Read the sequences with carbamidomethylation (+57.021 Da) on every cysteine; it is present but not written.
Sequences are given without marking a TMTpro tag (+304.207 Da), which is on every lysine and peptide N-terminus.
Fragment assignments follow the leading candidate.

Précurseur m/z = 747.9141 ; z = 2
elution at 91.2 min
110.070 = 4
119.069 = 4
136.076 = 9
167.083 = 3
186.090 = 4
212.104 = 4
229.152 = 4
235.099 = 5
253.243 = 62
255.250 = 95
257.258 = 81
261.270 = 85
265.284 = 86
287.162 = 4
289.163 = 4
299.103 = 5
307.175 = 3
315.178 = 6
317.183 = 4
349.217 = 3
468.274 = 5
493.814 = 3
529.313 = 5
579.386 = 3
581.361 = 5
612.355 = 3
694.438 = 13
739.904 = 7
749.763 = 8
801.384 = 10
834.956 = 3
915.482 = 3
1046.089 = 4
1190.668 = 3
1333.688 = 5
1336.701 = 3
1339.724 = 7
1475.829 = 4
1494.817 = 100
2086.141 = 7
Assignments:
m/z 801.38: y8
m/z 468.27: b1 +Y
m/z 581.36: b2 +L
m/z 694.44: b3 +I
m/z 1494.82: parent
m/z 136.08: imm Y
Leading candidate: YLIPNAGDATR
Confidence: high, 90%
Mods: only the fixed ones | Theoretical neutral mass: 1493.8163 Da | Explained intensity: 21% | Cleavages seen: 3 of 10 | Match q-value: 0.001 | Observed mass: 1493.814 Da

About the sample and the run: This sample is of Cricetulus griseus origin. Conditions of this sample: run type: fraction series; strain: CHO-K1 GS; material: cells; extract: tryptic peptides, high pH reversed-phase fraction; fraction: fraction 3. Digest: trypsin. Note that the instrument was timsTOF Pro.